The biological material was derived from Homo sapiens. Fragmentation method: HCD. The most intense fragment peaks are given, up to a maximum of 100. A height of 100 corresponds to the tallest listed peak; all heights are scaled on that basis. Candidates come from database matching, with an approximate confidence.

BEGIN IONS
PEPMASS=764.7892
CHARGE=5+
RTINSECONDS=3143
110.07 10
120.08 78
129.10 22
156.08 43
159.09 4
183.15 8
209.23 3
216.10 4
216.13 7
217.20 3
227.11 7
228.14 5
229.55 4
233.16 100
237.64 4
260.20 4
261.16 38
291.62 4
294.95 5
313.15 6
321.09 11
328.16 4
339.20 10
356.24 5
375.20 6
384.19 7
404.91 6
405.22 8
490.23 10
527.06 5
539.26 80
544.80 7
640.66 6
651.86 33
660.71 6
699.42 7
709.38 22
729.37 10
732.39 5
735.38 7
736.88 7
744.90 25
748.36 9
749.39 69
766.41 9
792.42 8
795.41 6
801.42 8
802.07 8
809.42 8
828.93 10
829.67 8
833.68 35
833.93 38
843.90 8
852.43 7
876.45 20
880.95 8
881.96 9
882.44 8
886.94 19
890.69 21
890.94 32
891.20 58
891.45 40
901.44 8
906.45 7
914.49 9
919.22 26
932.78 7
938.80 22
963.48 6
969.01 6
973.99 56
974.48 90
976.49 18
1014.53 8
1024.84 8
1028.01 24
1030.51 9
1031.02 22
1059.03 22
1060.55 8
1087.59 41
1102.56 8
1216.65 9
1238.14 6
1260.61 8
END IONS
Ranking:
  FLNDPGHLLWGDRPEAQLGSQADSKPLQPLPNTAH (0.99)
PTMs: none; Protein: Ribonuclease P protein subunit p21 (RPP21, Q9H633); Position in protein: 101-135; Organism: Homo sapiens; Measured neutral mass: 3818.910 Da; Order taken from the database: F1-L2, P5-W10, G11-Q17, S24-K25, P26-Q28, P29-L30, P31-N32
Matched peaks:
  110.07 H immonium
  120.08 F immonium
  156.08 y1
  159.09 W immonium
  216.10 internal-SQ
  216.13 internal-SK
  227.11 y2
  228.14 internal-LN
  233.16 a2
  261.16 b2
  328.16 y3
  339.20 internal-PLQ
  375.20 b3
  384.19 internal-PNTA
  405.22 internal-PGHL
  490.23 b4
  539.26 y5
  651.86 y12++
  709.38 y13++
  735.38 b20+++
  744.90 y14++
  749.39 y7
  852.43 y16++
  876.45 y25+++
  880.95 y17++
  901.44 b16-NH3++
  973.99 b17++
  1030.51 b18++
  1059.03 b19++
  1087.59 y10
  1102.56 b20++